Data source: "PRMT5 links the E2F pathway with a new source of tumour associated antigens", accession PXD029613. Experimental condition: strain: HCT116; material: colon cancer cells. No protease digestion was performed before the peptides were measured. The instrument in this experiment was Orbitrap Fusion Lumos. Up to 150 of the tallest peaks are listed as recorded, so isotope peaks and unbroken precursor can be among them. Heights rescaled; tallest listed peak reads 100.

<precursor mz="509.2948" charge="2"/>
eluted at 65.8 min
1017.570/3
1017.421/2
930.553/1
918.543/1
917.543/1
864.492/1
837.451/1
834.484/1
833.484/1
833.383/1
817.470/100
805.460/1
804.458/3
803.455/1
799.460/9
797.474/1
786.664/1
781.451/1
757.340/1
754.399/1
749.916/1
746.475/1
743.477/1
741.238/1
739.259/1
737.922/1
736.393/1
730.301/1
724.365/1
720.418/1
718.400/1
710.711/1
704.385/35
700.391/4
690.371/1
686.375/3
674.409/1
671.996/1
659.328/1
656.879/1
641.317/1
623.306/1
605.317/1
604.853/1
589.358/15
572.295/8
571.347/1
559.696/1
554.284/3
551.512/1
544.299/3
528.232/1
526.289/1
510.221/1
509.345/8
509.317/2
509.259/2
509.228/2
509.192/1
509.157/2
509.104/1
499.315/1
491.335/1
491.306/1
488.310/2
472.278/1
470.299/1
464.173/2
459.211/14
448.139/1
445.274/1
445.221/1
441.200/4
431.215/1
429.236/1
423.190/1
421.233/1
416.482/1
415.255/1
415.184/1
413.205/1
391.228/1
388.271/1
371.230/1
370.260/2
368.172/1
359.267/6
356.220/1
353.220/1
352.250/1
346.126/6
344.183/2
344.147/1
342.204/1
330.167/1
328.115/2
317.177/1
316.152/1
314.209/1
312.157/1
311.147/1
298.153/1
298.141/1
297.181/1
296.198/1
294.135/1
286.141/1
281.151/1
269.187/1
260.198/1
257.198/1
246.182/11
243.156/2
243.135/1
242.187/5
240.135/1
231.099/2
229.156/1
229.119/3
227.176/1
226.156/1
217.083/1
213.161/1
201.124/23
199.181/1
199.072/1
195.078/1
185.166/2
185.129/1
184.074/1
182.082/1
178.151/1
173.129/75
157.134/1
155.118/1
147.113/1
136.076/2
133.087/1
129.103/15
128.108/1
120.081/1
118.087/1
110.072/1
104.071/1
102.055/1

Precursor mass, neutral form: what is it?
1016.575 Da, i.e. (m/z − 1.00728) × 2.

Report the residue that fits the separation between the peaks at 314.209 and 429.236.
A gap of 115.027 fits aspartate (D), residue mass 115.027.

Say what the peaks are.
| m/z | ion |
|---|---|
| 118.087 | y1 +V |
| 246.182 | y2 +K |
| 359.267 | y3 +L |
| 488.310 | y4 +E |
| 589.358 | y5 +T |
| 704.385 | y6 +D |
| 817.470 | y7 +I |
| 930.553 | y8 +I |
| 201.124 | b2 +SI |
| 314.209 | b3 +I |
| 429.236 | b4 +D |
| 659.328 | b6 +TE |
| 229.156 | y2-NH3 |
| 470.299 | y4-H2O |
| 571.347 | y5-H2O |
| 686.375 | y6-H2O |
| 344.183 | y6-NH3++ |
| 799.460 | y7-H2O |
| 296.198 | b3-H2O |
| 641.317 | b6-H2O |
| 754.399 | b7-H2O |
| 173.129 | a2 |
| 199.072 | internal-DT-H2O |
| 199.181 | internal-II-CO |
| 217.083 | internal-DT |
| 227.176 | internal-II |
| 229.119 | internal-ID |
| 231.099 | internal-TE |
| 242.187 | internal-LK |
| 243.135 | internal-EL |
| 312.157 | internal-IDT-H2O |
| 328.115 | internal-DTE-H2O |
| 330.167 | internal-IDT |
| 342.204 | internal-IID |
| 346.126 | internal-DTE |
| 353.220 | internal-ELK-H2O |
| 371.230 | internal-ELK |
| 459.211 | internal-IDTE |
| 472.278 | internal-TELK |
| 102.055 | imm(E) |

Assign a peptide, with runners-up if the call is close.
1. SIIDTELKV 0.99